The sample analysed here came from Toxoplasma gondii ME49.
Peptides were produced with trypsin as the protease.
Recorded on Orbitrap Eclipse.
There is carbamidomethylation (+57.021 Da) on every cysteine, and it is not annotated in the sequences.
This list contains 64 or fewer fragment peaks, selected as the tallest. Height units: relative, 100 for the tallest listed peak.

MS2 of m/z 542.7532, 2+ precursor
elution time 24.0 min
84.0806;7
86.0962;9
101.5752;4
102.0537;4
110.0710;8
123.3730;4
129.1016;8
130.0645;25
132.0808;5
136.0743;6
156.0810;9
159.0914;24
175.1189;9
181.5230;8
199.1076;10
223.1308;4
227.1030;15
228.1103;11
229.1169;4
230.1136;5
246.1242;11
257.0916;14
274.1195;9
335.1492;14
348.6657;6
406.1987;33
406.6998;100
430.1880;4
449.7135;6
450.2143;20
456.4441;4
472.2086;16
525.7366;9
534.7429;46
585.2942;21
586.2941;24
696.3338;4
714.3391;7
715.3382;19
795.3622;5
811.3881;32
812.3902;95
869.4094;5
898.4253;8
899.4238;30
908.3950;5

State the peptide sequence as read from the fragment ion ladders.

The 2+ precursor ion, m/z 542.7532, has neutral mass 1083.492 Da.

y ions: C-terminus first, starting mass water plus a proton (19.018):
y1 175.1189: +156.1011 = R
y2 335.1492: +160.0303 = C(+57.02)
y3 472.2086: +137.0594 = H
y4 585.2942: +113.0856 = L/I
y5 714.3391: +129.0449 = E
y6 811.3881: +97.0490 = P
y7 898.4253: +87.0372 = S
From the end of the y ladder to the whole peptide (MH+): 186.07 = W

The matched peptide is WSPELHCR, calculated mass 1083.492 Da. The steps do not tell L from I, so the letters chosen there are not shown by the ladders.

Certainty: confident, 99%
Assigned peaks:
86.0962 → imm. L/I
102.0537 → imm. E
110.0710 → imm. H
159.0914 → imm. W
175.1189 → y1
246.1242 → a2
274.1195 → b2
335.1492 → y2
348.6657 → y5-H2O^2+
406.1987 → y6^2+
449.7135 → y7^2+
472.2086 → y3
585.2942 → y4
696.3338 → y5-H2O
714.3391 → y5
811.3881 → y6
898.4253 → y7